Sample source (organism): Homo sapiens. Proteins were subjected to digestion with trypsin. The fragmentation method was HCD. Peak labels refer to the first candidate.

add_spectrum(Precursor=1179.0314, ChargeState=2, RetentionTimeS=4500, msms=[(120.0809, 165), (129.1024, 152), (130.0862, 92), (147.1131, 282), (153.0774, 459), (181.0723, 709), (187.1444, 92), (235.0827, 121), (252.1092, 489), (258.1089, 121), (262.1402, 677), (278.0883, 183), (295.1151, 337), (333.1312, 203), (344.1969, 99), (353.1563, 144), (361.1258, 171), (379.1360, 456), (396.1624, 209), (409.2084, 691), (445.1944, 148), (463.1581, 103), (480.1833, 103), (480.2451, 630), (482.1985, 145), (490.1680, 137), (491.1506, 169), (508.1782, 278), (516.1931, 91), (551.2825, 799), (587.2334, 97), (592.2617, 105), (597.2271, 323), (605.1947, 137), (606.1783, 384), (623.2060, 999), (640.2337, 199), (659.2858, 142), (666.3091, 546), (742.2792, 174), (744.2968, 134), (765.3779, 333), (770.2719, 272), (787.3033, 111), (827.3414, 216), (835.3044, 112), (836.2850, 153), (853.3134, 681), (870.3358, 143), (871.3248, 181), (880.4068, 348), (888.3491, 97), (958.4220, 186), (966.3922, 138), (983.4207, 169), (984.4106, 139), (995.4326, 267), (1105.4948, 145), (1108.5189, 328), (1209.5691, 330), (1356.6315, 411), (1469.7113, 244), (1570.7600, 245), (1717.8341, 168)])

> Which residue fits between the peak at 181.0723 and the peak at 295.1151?
Subtraction gives 114.0428, which matches the residue mass of asparagine (N) (114.0429).

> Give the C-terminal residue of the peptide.
Lysine (K).

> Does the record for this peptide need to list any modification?
Yes. To report: carbamylation on the N-terminus.

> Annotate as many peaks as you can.
623.2060 -> b5-NH3 | 551.2825 -> y5 | 181.0723 -> b1 | 409.2084 -> y3 | 262.1402 -> y2 | 480.2451 -> y4 | 666.3091 -> y6 | 153.0774 -> a1 | 379.1360 -> b3-NH3 | 1356.6315 -> y12 | 880.4068 -> y8 | 295.1151 -> b2 | 765.3779 -> y7 | 1209.5691 -> y11 | 1108.5189 -> y10 | 147.1131 -> y1 | 508.1782 -> b4-NH3 | 770.2719 -> b6-NH3 | 995.4326 -> y9 | 1570.7600 -> y14 | 1469.7113 -> y13 | 396.1624 -> b3 | 640.2337 -> b5 | 278.0883 -> b2-NH3 | 871.3248 -> b7-NH3 | 983.4207 -> b8-H2O | 1717.8341 -> y15 | 120.0809 -> imm. F | 129.1024 -> y1-H2O | 445.1944 -> int. TLDD | 870.3358 -> b7-H2O | 984.4106 -> b8-NH3 | 258.1089 -> int. DAA | 787.3033 -> b6 | 888.3491 -> b7 | 130.0862 -> y1-NH3

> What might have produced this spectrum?
* [Carbamyl]-HNTEDFTLFTLDDVDAAFDK - secure

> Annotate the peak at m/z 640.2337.
That's b5 at m/z 640.2337, in other words the first 5 residues (HNTED), charge 1+.

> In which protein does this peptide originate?
Cleavage and polyadenylation specificity factor subunit 2 (CPSF2, Q9P2I0), residues 106 to 125.

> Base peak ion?
mz=623.2060; ion=b5-NH3; description=the first 5 residues (HNTED), charge 1+ after loss of ammonia

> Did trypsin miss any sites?
None.